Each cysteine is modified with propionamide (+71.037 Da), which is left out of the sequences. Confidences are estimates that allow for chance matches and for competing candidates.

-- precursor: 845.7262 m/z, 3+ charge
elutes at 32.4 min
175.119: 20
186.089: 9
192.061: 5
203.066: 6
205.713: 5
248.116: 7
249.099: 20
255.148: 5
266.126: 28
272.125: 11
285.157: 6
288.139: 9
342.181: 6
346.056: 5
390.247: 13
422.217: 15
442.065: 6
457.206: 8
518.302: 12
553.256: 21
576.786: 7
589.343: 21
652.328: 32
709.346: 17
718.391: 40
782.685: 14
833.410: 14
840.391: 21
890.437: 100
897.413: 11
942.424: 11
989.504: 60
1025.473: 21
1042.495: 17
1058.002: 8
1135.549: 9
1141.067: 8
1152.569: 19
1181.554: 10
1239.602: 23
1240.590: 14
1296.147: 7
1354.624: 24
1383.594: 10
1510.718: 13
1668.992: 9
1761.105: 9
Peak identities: 890.437: y8+ | 989.504: y9+ | 718.391: y6+ | 652.328: b6+ | 266.126: b2+ | 1354.624: y12+ | 1239.602: y11+ | 840.391: b8+ | 553.256: b5+ | 589.343: y5+ | 1025.473: b10+ | 175.119: y1+ | 249.099: b2-NH3+ | 1152.569: y10+ | 709.346: b7+ | 422.217: b4+ | 833.410: y7+ | 390.247: y3+ | 1510.718: y13+ | 518.302: y4+ | 272.125: int K(fo)D | 897.413: b9+ | 942.424: y17++ | 1181.554: b11+ | 186.089: int QG | 1135.549: y21++ | 288.139: int GVM | 457.206: int GQK(fo)D | 248.116: b2-H2O+ | 576.786: y10++ | 342.181: int GQK(fo) | 285.157: int QK(fo) | 203.066: int DS
Possible sequences:
  HQGVMVGMGQK(fo)DSYVGDEAQSKR | good, 90%
Precursor mass error: -2.9 ppm
Bond coverage: 19 of 22
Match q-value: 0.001
Observed mass: 2534.157 Da

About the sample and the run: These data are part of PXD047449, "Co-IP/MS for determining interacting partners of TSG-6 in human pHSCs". The sample material stems from Homo sapiens. Sample conditions: material: primary hepatic stellate cells; treatment: vehicle (PBS); time: 1 h; extract: anti-His tag co-immunoprecipitation. Digestion of the proteins employed trypsin. Spectra were recorded on Orbitrap Fusion using HCD fragmentation.